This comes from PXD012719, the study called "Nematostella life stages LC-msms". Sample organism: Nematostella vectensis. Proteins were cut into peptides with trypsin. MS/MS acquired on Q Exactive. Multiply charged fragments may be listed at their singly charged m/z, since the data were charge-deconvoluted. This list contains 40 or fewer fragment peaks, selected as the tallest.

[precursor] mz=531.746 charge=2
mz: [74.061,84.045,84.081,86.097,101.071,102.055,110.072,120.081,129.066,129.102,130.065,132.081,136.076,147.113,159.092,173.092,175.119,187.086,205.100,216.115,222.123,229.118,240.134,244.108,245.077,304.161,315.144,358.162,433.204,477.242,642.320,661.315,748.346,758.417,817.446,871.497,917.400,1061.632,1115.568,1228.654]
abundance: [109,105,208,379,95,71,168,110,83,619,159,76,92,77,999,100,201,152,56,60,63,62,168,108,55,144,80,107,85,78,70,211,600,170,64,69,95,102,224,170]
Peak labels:
175.12	y_1
304.16	y_2
433.20	y_3
661.32	y_5
748.35	y_6
129.07	b_2
315.14	b_3
917.40	y_7-NH3
101.07	a_2
358.16	int(EVE)
84.05	imm E-H2O
102.06	imm E
159.09	imm W
Proposed peptides:
1. AGWSEVEER | 0.99
Chemical formula: C45H67N13O17
Intensity explained: 43%
Bonds covered: 6 of 8
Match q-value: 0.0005
Protein match: 4a-hydroxytetrahydrobiopterin dehydratase (NEMVEDRAFT_v1g238606, A7RIT0)
Protein positions: 24-32
Precursor neutral mass: 1061.477 Da
Residues the ladder does not order: A1-G2, E5-V6